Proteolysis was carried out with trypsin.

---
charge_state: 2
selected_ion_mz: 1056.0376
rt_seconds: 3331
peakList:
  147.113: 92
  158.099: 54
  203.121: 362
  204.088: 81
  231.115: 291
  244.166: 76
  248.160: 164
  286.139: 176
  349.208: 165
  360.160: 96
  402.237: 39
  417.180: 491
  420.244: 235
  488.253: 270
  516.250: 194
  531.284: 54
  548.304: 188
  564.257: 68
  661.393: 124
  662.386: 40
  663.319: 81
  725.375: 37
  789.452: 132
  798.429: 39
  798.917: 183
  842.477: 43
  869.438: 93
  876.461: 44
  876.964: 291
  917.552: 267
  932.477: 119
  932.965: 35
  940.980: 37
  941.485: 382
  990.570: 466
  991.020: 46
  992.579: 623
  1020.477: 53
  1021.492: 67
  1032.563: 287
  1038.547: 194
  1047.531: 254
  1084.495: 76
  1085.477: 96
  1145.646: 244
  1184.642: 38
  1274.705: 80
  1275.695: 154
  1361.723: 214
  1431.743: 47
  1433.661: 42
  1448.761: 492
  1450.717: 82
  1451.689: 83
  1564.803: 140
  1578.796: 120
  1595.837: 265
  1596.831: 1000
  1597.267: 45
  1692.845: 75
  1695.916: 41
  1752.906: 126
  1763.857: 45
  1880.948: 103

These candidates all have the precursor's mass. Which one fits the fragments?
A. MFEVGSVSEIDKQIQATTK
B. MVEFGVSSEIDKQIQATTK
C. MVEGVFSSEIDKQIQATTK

C (MVEGVFSSEIDKQIQATTK). The matched b and y ions number 15 for A, 22 for B and 25 for C.

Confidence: 99%
Peak identities:
- y1+, 147.11
- y2+, 248.16
- y3+, 349.21
- y4+, 420.24
- y5+, 548.30
- y6+, 661.39
- y7+, 789.45
- y8+, 917.55
- y9+, 1032.56
- y10+, 1145.65
- y11+, 1274.71
- y12+, 1361.72
- y13+, 1448.76
- y14+, 1595.84
- y14++, 798.43
- y16++, 876.46
- y17+, 1880.95
- y17++, 940.98
- b2+, 231.12
- b3+, 360.16
- b4+, 417.18
- b5+, 516.25
- b6+, 663.32
- b13+, 1450.72
- b17++, 932.48
- y4-H2O+, 402.24
- y5-NH3+, 531.28
- y13-NH3+, 1431.74
- y14-NH3+, 1578.80
- b13-NH3+, 1433.66
- a2+, 203.12
- a5+, 488.25
- prec-NH3++, 1047.53
- int VEG, 286.14